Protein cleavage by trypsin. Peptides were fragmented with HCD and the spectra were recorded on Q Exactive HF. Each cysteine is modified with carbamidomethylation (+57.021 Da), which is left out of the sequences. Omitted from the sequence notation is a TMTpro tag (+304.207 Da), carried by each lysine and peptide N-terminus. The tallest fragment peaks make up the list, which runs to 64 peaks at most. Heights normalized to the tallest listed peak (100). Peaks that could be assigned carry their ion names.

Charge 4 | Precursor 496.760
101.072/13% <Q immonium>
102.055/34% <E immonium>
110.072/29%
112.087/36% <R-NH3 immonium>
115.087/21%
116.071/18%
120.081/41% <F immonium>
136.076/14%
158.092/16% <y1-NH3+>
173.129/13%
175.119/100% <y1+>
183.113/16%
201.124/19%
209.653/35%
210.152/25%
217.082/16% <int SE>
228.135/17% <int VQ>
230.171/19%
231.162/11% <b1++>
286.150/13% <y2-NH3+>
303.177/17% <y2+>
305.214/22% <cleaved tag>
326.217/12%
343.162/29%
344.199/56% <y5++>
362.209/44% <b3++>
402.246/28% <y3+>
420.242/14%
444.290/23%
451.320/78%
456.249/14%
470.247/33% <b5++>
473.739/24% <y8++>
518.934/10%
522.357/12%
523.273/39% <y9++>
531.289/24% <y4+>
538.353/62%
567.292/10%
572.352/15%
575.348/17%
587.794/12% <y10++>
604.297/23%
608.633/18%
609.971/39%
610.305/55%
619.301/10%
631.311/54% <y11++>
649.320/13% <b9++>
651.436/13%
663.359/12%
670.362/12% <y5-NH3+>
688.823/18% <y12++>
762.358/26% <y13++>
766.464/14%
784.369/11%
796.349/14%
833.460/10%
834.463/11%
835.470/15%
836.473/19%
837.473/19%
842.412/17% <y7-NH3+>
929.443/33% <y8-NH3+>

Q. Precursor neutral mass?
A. That works out to 1983.011 Da: (m/z − 1.00728) × 4.

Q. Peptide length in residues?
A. The peptide is 14 residues long.

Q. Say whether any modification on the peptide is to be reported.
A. Negative.

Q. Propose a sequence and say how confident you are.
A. RFDSEVSGDREVQR [very strong, 99%]

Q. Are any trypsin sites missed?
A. Yes, 2; the enzyme did not cut after R1 and R10.

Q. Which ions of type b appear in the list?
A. b1, b3, b5 and b9.

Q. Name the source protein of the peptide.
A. 26S proteasome regulatory subunit 6A homolog B (RPT5B, O04019), residues 279 to 292; number of other genes with the same peptide: 4.